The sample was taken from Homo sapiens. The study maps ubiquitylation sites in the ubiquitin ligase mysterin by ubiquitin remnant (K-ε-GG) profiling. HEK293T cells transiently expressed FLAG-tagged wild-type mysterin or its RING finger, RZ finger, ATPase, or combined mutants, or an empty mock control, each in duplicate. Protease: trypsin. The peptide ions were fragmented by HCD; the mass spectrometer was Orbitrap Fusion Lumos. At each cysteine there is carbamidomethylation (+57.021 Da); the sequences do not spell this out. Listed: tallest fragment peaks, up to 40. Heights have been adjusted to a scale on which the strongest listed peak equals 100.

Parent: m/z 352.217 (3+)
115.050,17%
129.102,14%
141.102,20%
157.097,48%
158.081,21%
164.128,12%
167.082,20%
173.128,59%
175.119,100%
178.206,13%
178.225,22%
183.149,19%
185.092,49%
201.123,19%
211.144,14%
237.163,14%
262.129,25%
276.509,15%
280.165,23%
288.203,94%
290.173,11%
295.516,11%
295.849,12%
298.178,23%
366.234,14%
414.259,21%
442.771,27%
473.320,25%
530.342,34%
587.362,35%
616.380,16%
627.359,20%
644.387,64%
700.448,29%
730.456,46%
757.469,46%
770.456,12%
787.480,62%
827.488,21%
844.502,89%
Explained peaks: y1 +R at 175.119, y2 +L at 288.203, y3 +K(+114.04) at 530.342, y4 +N at 644.387, y5 +L at 757.469, y6 +S at 844.502, b2 +LP at 211.144, b3 +S at 298.178, y4-NH3 at 627.359, b3-H2O at 280.165, a2 at 183.149, internal PS-CO at 157.097, internal PS-H2O at 167.082, internal SL-CO at 173.128, internal PS at 185.092, internal SL at 201.123
Peptide call: LPSLNK(+114.04)LR
Estimated confidence: high, 99%
Modifications: a diglycine remnant of ubiquitin on K6; Formula: C46H83N15O13; Explained intensity: 58%; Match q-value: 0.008; Protein: Acidic leucine-rich nuclear phosphoprotein 32 family member E (ANP32E, Q9BTT0); Residues: 60-67; Species: Homo sapiens; Neutral mass: 1053.629 Da; Order not fixed by the main ion series: L1-P2